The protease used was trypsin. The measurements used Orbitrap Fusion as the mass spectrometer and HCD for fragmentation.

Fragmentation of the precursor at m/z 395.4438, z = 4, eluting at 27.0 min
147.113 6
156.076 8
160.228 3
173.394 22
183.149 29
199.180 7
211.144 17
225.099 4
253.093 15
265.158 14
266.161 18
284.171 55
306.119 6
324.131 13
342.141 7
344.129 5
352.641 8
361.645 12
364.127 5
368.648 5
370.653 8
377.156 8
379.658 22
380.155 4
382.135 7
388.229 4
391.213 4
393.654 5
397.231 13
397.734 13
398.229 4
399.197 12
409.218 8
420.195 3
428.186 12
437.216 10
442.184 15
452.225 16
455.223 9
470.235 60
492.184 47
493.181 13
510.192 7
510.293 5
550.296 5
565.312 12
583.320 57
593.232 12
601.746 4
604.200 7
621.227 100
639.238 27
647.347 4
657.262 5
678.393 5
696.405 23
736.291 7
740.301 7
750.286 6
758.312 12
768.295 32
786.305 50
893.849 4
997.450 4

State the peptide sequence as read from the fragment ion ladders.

At charge 4+, a precursor m/z of 395.4438 gives a neutral mass of 1577.746 Da.

Take water plus a proton (19.018) as the start and read the y series from the C-terminus:
y1 147.113: +128.095 = K
y2 284.171: +137.058 = H
y3 399.197: +115.026 = D
y4 470.235: +71.038 = A
y5 583.320: +113.085 = L/I
y6 696.405: +113.085 = L/I
Gap between the last y ion and the whole peptide (MH+): 882.35 = an unresolved gap

b-ion series, N-terminus onward, starting at 1.007 (a proton):
b 510.192: +509.185 = an unresolved gap
b 639.238: +129.046 = E
b 786.305: +147.067 = F

b 786.305 plus y 696.405 differs from the neutral mass plus two protons by 97.05 = P

What the steps support is (509.185 Da)EFPLLADHK; they leave the rest open. L stands for leucine or isoleucine, which have the same mass.

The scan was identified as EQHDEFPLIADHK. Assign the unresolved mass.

509.185: EQHD, 509.187 by calculation
Calculated mass 1577.747 Da; observed 1577.746 Da.

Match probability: 0.99
Peak labels:
ion	m/z
b5-H2O	621.23
y4	470.24
y5	583.32
y2	284.17
b6	786.31
b4-H2O	492.18
b6-H2O	768.30
internal-PL-CO	183.15
b5	639.24
y6	696.41
y2-H2O	266.16
internal-PL	211.14
y4-H2O	452.23
internal-HD	253.09
b7++	442.18
y7+++	265.16
y7++ M+1	397.73
internal-ADH	324.13
y7++	397.23
y5-H2O	565.31
y3	399.20
a6	758.31
internal-IADH	437.22
b3-H2O	377.16
internal-HDE	382.14
b4	510.19
y1	147.11
internal-PLIAD	510.29
b6++	393.65
y6-H2O	678.39
internal-HDE-H2O	364.13
internal-PLIADH	647.35
internal-HD-CO	225.10
y7-H2O++	388.23